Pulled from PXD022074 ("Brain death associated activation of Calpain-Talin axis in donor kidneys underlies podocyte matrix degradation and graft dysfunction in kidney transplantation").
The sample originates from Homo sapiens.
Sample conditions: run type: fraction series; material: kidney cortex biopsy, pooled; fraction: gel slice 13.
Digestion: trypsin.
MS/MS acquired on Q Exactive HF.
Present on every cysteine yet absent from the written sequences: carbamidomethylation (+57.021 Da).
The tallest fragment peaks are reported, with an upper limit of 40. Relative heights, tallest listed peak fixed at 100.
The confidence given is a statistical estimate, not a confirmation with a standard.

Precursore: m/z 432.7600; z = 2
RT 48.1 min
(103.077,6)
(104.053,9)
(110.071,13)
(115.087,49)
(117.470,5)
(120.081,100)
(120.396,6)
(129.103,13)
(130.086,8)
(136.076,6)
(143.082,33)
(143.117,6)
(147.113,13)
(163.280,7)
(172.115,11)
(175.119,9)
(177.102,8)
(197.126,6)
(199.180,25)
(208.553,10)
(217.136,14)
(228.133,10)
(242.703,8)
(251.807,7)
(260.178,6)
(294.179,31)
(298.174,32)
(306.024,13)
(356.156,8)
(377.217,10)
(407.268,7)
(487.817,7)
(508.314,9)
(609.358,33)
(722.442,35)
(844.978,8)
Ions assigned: y1 147.11 | y2 294.18 | y3 407.27 | y4 508.31 | y5 609.36 | y6 722.44 | b2 143.08 | y1-H2O 129.10 | y1-NH3 130.09 | a2 115.09 | imm F 120.08
Putative IDs:
1) AALTTLFK (prob. 90%)
Modifications: none
Molecular formula: C41H69N9O11
Calculated monoisotopic mass: 863.5117 Da
Mass error: -7.2 ppm
Explained intensity: 57%
Cleavages seen: 6 of 7
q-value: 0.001
Source protein: Cytosolic non-specific dipeptidase (CNDP2, Q96KP4)
Species: Homo sapiens
Residues the ladder does not order: none